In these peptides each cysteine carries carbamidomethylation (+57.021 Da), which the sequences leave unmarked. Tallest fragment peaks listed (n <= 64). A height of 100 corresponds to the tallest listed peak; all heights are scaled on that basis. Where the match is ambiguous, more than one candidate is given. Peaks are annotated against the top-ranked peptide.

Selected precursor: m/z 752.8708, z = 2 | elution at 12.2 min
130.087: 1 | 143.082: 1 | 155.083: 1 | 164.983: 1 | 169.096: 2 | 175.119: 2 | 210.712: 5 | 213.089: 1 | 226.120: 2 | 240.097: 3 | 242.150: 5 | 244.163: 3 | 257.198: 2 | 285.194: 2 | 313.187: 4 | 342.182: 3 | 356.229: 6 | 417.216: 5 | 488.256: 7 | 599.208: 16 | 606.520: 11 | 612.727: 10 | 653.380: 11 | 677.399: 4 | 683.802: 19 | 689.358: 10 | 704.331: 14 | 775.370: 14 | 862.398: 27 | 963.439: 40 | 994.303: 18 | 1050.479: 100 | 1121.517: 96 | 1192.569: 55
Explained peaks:
143.082  AA internal
175.119  y1
242.150  b3
285.194  a4
313.187  b4
417.216  y3
488.256  y4
704.331  y6
775.370  y7
862.398  y8
963.439  y9
1050.479  y10
1121.517  y11
1192.569  y12
ID: AGLAAASTSASEANQR
Chance of being right: 99%
Molecular formula: C59H101N21O25; Theoretical neutral mass: 1503.7277 Da; Precursor mass error: -0.5 ppm; Cleavages seen: 11 of 15; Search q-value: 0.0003; Source protein: Uncharacterized protein (CHLRE_06g259100v5, A0A2K3DMK6); Location: 674-689; Measured neutral mass: 1503.727 Da; Order not shown by the fragments: A1-L3, S11-E12, N14-Q15

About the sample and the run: Biological source: Chlamydomonas reinhardtii. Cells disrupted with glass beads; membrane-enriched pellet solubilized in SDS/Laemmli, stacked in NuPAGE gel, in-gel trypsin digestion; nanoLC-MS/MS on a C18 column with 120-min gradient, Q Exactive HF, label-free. Sample details: material: cells, membrane-enriched pellet; treatment: control (UV-B blocked); time: 16 h; medium: High Salt Medium. The digest was prepared with trypsin. The instrument was Q Exactive HF.